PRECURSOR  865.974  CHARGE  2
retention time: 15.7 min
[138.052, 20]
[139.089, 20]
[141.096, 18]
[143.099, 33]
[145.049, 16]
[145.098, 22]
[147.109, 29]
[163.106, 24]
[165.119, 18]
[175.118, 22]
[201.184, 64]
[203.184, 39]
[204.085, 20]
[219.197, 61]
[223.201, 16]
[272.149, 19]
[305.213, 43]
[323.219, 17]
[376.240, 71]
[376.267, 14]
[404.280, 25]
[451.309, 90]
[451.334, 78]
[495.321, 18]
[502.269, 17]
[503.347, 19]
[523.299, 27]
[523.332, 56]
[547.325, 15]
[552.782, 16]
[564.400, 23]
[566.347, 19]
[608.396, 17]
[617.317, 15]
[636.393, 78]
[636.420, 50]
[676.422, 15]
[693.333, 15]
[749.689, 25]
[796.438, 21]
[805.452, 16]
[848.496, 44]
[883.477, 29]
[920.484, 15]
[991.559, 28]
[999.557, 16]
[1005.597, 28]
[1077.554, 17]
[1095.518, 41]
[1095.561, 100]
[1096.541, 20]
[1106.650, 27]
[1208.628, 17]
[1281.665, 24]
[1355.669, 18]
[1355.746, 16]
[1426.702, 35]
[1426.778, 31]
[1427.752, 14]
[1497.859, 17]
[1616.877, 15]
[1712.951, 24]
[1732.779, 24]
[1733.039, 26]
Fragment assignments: 451.309 -> y1 +K[iTRAQ8plex] | 566.347 -> y2 +D | 796.438 -> y4 +TE | 883.477 -> y5 +S | 1095.561 -> y7 +PD | 1208.628 -> y8 +L | 636.393 -> b3 +[iTRAQ8plex]-AFL | 848.496 -> b5 +PD | 1077.554 -> y7-H2O | 495.321 -> a2 | 608.396 -> a3 | 305.213 -> tag ion
Putative peptide: [iTRAQ8plex]-AFLPDSTEDK[iTRAQ8plex] (near certain)
Modified residues: an iTRAQ 8-plex tag on the N-terminus and an iTRAQ 8-plex tag on K10
Bond coverage: 6 of 9
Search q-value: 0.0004
Precursor neutral mass: 1729.933 Da

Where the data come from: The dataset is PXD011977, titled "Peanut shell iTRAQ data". The sample comes from Arachis hypogaea. Experimental condition: run type: fraction series; material: shell; extract: high-pH reversed-phase peptide fraction; itraq channels: mixed treatment conditions. Digestion protease: trypsin. These spectra were measured on TripleTOF 5600.